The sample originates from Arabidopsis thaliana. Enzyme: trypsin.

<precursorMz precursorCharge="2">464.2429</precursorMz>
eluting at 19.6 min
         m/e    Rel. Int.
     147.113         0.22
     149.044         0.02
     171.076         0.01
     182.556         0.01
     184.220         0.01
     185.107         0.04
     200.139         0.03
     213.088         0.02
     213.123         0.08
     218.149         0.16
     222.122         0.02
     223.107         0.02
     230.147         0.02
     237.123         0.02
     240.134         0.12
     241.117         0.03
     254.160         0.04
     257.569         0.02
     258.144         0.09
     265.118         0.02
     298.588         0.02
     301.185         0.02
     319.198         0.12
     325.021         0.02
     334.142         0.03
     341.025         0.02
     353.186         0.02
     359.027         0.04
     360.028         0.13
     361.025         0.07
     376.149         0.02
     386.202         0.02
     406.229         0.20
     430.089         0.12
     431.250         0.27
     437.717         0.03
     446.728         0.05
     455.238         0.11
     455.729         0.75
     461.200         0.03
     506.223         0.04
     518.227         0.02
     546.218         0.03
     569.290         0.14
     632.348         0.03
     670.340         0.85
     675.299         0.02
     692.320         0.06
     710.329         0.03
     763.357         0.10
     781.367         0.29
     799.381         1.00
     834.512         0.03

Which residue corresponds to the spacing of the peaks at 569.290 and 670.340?
The step is 101.050; threonine (T) has residue mass 101.048 and matches it.

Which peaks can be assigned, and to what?
* 147.113 = y1
* 218.149 = y2
* 319.198 = y3
* 406.229 = y4
* 569.290 = y5
* 670.340 = y6
* 799.381 = y7
* 258.144 = b2
* 710.329 = b6
* 781.367 = b7
* 200.139 = y2-H2O
* 301.185 = y3-H2O
* 240.134 = b2-H2O
* 241.117 = b2-NH3
* 692.320 = b6-H2O
* 763.357 = b7-H2O
* 230.147 = a2
* 455.238 = p-H2O(2+)
* 455.729 = p-NH3(2+)
* 237.123 = internal-TY-CO
* 265.118 = internal-TY

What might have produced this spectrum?
KETYSTAK [very strong, 99%]

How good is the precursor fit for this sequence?
The calculated m/z equals 464.2427; accordingly, the error equals +0.4 ppm.

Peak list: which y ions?
y1, y2, y3, y4, y5, y6 and y7.

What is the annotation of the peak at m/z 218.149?
The peak at m/z 218.149 comes from y2, that is, the last 2 residues (AK), charge 1+.